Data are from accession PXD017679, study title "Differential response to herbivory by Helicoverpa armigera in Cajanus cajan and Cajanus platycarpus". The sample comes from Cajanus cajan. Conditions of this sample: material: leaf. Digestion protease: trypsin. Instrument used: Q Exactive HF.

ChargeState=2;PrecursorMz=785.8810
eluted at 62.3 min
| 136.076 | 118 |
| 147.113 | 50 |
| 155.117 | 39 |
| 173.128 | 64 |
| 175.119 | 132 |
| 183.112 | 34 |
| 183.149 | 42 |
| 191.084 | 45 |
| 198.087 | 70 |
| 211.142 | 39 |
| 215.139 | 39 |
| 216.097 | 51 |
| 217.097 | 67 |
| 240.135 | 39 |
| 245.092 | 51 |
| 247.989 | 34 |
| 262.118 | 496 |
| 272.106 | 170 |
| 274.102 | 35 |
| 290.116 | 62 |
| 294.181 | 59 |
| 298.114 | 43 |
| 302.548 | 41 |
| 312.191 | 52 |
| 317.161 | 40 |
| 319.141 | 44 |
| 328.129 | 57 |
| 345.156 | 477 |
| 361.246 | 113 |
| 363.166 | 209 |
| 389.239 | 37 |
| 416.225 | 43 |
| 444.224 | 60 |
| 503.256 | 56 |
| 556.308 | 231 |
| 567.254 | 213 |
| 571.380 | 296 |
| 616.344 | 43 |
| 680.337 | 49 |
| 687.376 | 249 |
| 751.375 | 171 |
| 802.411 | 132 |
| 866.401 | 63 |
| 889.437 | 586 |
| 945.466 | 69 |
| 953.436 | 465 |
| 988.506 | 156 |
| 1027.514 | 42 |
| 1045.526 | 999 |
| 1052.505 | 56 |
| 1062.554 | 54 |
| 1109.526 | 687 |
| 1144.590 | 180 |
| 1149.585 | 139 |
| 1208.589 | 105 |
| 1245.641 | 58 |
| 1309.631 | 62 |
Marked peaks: y1 +R at 175.119, y5 at 567.254, y6 +I at 680.337, y7 +A at 751.375, y8 +D at 866.401, y9 +S at 953.436, y10 +V at 1052.505, y11 +G at 1109.526, y12 +V at 1208.589, y13 +T at 1309.631, b2 +FN at 262.118, b3 +T at 363.166, y4-CH4SO at 416.225, y5-CH4SO at 503.256, y6-CH4SO at 616.344, y7-CH4SO at 687.376, y9-CH4SO at 889.437, y10-CH4SO at 988.506, y11-CH4SO at 1045.526, y12-CH4SO at 1144.590, y13-CH4SO at 1245.641, b2-NH3 at 245.092, b3-H2O at 345.156, b4-H2O at 444.224, internal-NT-H2O at 198.087, internal-NT at 216.097, internal-SDA at 274.102
Top candidate: FNTVGVSDAISM(+15.99)GTR (confident, 99%)
Molecular formula: C65H107N19O24S | Precursor mass error: +1.1 ppm | Cleavages seen: 10 of 14 | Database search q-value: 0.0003 | Protein: dihydroxy-acid dehydratase (KK1_005445, A0A151U0J0) | Protein's organism: Cajanus cajan